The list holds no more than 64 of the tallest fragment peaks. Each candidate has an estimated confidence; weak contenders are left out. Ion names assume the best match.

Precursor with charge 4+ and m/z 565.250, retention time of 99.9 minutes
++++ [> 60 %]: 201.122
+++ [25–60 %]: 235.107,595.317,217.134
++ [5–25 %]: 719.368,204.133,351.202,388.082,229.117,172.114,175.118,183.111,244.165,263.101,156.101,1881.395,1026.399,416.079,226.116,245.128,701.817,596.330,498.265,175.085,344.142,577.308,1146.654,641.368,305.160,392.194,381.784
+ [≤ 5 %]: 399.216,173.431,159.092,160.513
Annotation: 201.122 [a(2)], 204.133 [y(2)], 229.117 [b(2)], 344.142 [b(3)], 351.202 [y(3)], 392.194 [internal-PFF], 498.265 [y(4)], 595.317 [y(5)], 701.817 [y(11)^2]
First choice: DIDFFSMC[Carbamidomethyl]EHHMLPFFGK
Confidence: 90%
Mods: carbamidomethylation on C8
Formula: C104H144N24O27S3
Share of listed intensity explained: 41%
From protein: GTP cyclohydrolase 1 (folE, A0A0K2GHX1)
Residues: 93-110
Protein's organism: Nitrospira moscoviensis
Precursor neutral mass: 2256.971 Da

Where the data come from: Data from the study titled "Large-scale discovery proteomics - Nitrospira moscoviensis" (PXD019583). Sampled organism(s): Nitrospira moscoviensis. Sample details: run type: fraction series; strain: M-1; genome: NZ_CP011801.1; material: cells; medium: NOB mineral salts medium with nitrite; setting: membrane bioreactor, steady state; extract: soluble protein fraction, high pH reversed-phase fractionated; fraction: high pH fraction 8. Digestion: trypsin. Run on Q Exactive.